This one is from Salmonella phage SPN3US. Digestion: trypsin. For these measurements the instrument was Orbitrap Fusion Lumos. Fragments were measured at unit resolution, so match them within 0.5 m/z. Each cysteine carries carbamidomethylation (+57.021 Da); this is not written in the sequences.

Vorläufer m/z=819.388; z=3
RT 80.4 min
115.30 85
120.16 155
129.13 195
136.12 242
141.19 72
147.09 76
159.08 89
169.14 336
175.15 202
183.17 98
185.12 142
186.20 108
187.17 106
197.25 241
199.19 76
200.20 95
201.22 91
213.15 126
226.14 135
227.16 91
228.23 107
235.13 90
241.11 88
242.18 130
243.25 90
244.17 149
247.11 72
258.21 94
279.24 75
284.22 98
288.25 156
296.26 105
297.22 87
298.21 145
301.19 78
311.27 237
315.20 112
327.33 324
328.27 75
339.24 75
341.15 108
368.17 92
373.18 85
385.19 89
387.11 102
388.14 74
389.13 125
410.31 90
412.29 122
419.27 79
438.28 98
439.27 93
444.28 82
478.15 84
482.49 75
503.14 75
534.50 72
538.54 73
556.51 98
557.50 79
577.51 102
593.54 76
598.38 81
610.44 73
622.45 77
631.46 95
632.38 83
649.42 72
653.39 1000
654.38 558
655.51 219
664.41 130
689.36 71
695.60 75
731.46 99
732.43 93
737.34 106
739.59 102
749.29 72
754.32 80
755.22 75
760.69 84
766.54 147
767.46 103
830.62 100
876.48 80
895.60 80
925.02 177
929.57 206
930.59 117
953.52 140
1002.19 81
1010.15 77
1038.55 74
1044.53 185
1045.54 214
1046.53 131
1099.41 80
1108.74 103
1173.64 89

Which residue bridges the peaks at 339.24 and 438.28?
Gap: 99.04 | Match: valine (V) | Residue mass: 99.07

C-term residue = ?
Arginine, written R.

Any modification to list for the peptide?
The answer is no.

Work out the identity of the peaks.
129.13 -> b2, 136.12 -> imm(Y), 175.15 -> y1, 242.18 -> b3, 288.25 -> y2, 311.27 -> a4, 327.33 -> y5 2+, 339.24 -> b4, 410.31 -> a5, 419.27 -> y3, 438.28 -> b5, 622.45 -> y10 2+, 653.39 -> y5, 654.38 -> y5 13C, 689.36 -> b8-NH3, 731.46 -> y12 2+, 766.54 -> y6, 929.57 -> y7, 930.59 -> y7 13C, 1010.15 -> y17 2+, 1044.53 -> y8

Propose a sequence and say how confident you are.
* AGLPVNGPCEMSAQDYLPHMLR, probability 0.99

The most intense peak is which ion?
The signal at m/z 653.39 is annotated y5: the last 5 residues (PHMLR), charge 1+.